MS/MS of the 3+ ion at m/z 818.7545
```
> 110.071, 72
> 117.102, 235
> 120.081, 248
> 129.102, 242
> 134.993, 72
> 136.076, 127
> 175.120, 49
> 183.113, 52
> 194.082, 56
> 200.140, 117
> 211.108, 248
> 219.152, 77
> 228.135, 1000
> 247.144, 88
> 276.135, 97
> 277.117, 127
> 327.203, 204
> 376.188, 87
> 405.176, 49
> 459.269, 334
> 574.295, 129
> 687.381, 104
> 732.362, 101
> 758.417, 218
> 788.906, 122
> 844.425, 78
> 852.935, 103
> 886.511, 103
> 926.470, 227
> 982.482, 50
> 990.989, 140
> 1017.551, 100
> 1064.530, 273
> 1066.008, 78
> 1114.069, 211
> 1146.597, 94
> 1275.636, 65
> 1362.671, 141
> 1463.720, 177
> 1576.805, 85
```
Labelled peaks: 175.120 [y1], 459.269 [y4], 574.295 [y5], 687.381 [y6], 758.417 [y7], 886.511 [y8], 1017.551 [y9], 1146.597 [y10], 1275.636 [y11], 1362.671 [y12], 1463.720 [y13], 732.362 [y13^2], 1576.805 [y14], 788.906 [y14^2], 852.935 [y15^2], 926.470 [y16^2], 990.989 [y17^2], 1064.530 [y18^2], 1114.069 [y19^2], 228.135 [b2], 327.203 [b3], 844.425 [y15-NH3^2], 982.482 [y17-NH3^2], 211.108 [b2-NH3], 200.140 [a2], 219.152 [internal VF-CO], 247.144 [internal VF], 276.135 [internal FQ], 277.117 [internal FE], 376.188 [internal VFE], 405.176 [internal EFQ], 120.081 [imm. F]
Putative peptide: VQVFEFQLTSEEMKAIDGLNR
Conf.: 90%
Close rivals: -
Modifications: none
Calculated monoisotopic mass: 2453.2261 Da
Explained intensity: 85%
Cleavages seen: 17 of 20
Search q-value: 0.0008

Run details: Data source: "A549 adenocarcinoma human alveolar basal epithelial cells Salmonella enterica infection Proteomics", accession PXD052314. Species in the dataset: Escherichia coli and Homo sapiens. Experimental condition: strain: A549; material: cells. The samples were not digested with a protease. Acquired on Orbitrap Exploris 480 with HCD.